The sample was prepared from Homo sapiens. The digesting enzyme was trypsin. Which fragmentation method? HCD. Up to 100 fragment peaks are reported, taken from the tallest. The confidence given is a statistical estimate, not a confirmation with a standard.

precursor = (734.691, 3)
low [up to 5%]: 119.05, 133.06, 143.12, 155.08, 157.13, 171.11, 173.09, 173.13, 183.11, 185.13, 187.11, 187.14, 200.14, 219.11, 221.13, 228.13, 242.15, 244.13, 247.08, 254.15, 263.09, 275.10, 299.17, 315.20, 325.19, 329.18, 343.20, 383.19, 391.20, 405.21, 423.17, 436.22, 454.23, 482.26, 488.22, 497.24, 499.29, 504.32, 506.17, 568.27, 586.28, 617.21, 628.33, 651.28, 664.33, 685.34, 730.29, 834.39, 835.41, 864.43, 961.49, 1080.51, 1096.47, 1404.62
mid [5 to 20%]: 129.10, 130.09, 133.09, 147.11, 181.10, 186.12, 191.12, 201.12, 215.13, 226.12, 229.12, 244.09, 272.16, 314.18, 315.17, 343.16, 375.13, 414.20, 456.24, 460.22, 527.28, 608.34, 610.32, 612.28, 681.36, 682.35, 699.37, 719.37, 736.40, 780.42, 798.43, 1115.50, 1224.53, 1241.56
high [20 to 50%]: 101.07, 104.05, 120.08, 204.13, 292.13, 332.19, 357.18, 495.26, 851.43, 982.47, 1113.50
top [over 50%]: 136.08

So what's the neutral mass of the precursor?
2201.051 Da, the result of (m/z minus 1.00728) times 3.

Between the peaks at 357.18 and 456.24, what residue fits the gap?
The gap comes to 99.06. The residue that fits is valine (V), residue mass 99.07.

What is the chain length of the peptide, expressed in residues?
The peptide is 19 residues long.

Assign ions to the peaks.
147.11  y1+
204.13  y2+
332.19  y3+
495.26  y4+
608.34  y5+
736.40  y6+
851.43  y7+
982.47  y8+
1113.50  y9+
1241.56  y10+
1404.62  y11+
229.12  b2+
357.18  b3+
456.24  b4+
527.28  b5+
628.33  b6+
699.37  b7+
798.43  b8+
961.49  b9+
129.10  y1-H2O+
130.09  y1-NH3+
186.12  y2-H2O+
187.11  y2-NH3+
314.18  y3-H2O+
315.17  y3-NH3+
719.37  y6-NH3+
834.39  y7-NH3+
1224.53  y10-NH3+
612.28  y10-H2O++
610.32  b6-H2O+
681.36  b7-H2O+
780.42  b8-H2O+
201.12  a2+
329.18  a3+
499.29  a5+
143.12  int. VA-CO
155.08  int. AT-H2O
171.11  int. VA
173.09  int. AT
200.14  int. QV-CO
226.12  int. ATA-H2O
228.13  int. QV
242.15  int. QL
244.09  int. DQ
244.13  int. ATA
247.08  int. MD
254.15  int. VAT-H2O
263.09  int. MM
272.16  int. VAT
292.13  int. YQ
299.17  int. QVA
343.16  int. DQV
343.20  int. VATA
375.13  int. MDQ
391.20  int. VYQ
405.21  int. QLY
414.20  int. DQVA
423.17  int. YQM
488.22  int. MDQL
506.17  int. QMMD
101.07  Q immonium
104.05  M immonium
136.08  Y immonium

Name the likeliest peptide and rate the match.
{"LDQVATAVYQMMDQLYQGK": "99%"}

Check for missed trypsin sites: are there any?
Zero.

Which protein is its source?
Izumo sperm-egg fusion protein 4 (IZUMO4, Q1ZYL8), residues 77 to 95.

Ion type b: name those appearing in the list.
b2, b3, b4, b5, b6, b7, b8 and b9.

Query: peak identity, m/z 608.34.
Ion: y5+. m/z: 608.34. Corresponds to the last 5 residues (LYQGK), charge 1+.